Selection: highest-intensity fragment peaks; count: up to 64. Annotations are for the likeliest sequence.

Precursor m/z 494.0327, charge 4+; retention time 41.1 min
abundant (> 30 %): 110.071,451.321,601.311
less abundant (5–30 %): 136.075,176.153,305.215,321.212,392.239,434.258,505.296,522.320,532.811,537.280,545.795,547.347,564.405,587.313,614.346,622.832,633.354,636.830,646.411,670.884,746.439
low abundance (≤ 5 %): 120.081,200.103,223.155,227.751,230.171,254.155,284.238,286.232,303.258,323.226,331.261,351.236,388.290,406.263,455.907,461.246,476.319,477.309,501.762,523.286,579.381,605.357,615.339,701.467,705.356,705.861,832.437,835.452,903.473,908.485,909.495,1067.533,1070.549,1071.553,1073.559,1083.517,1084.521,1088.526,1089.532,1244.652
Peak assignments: -
Rank 1: unknown
Precursor neutral mass: 1972.102 Da

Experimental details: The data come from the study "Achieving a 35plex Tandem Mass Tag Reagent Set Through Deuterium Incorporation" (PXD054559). This sample is of Homo sapiens origin. The sample: material: cells. Proteolysis was carried out with trypsin. For these spectra the fragmentation method was HCD.